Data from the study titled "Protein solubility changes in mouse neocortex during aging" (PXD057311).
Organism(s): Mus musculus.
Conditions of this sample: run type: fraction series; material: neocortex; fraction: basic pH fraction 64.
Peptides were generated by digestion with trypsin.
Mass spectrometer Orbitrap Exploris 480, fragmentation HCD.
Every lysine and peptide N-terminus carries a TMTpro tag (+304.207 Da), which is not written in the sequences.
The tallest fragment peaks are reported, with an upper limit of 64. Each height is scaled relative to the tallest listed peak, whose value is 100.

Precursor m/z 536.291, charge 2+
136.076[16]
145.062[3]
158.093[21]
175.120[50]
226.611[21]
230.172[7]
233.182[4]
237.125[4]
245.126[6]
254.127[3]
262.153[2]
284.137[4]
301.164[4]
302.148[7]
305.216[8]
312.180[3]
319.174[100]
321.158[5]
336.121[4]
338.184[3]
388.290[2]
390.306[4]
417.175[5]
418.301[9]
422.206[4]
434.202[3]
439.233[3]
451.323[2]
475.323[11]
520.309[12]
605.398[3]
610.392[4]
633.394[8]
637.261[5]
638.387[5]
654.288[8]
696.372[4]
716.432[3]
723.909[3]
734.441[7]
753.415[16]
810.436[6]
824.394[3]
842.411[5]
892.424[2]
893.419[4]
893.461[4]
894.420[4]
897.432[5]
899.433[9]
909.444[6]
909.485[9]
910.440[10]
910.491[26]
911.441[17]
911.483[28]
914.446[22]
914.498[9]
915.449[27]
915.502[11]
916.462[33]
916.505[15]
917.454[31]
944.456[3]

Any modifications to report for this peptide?
Negative.

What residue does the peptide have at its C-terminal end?
The residue is arginine (R).

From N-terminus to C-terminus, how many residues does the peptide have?
Length: 7 residues.

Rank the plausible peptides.
LGYDGSR, good, 90%

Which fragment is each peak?
136.076 is imm. Y; 145.062 is int. GS; 158.093 is y1-NH3; 175.120 is y1; 245.126 is y2-NH3; 262.153 is y2; 301.164 is y3-H2O; 302.148 is y3-NH3; 305.216 is cleaved tag; 319.174 is y3; 336.121 is int. GYD; 390.306 is a1; 417.175 is y4-NH3; 418.301 is b1; 434.202 is y4; 475.323 is b2; 610.392 is a3; 637.261 is y6-NH3; 638.387 is b3; 654.288 is y6; 753.415 is b4; 810.436 is b5
Apparently also in the isolation window: AGSITYR, charge 2, m/z 536.31; its peaks: 338.184 is y2; 439.233 is y3; 520.309 is b3; 633.394 is b4; 696.372 is y6; 734.441 is b5